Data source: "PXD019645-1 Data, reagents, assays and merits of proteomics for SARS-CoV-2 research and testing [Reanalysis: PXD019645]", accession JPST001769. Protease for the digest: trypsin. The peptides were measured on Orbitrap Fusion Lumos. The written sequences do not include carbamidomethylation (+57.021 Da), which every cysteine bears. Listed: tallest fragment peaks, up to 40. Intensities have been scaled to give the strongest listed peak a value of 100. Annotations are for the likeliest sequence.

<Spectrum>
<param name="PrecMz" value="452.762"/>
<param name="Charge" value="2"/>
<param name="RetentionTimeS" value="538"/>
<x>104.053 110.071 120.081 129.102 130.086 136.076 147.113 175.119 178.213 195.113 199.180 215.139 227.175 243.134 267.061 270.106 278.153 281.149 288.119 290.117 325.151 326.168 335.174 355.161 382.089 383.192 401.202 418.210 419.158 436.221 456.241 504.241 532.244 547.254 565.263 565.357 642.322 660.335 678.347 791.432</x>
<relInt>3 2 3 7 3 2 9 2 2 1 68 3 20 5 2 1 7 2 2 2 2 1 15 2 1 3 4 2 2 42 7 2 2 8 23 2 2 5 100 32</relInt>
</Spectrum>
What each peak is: 147.11 -> y1, 278.15 -> y2, 335.17 -> y3, 436.22 -> y4, 565.26 -> y5, 678.35 -> y6, 791.43 -> y7, 227.18 -> b2, 129.10 -> y1-H2O, 130.09 -> y1-NH3, 418.21 -> y4-H2O, 547.25 -> y5-H2O, 660.34 -> y6-H2O, 199.18 -> a2, 215.14 -> internal LE-CO, 243.13 -> internal LE, 270.11 -> internal ETG-H2O, 288.12 -> internal ETG, 290.12 -> internal TGM, 401.20 -> internal LETG, 419.16 -> internal ETGM, 104.05 -> M immonium
Candidate: LLLETGMK
P(correct): 99%
Molecular formula: C40H73N9O12S
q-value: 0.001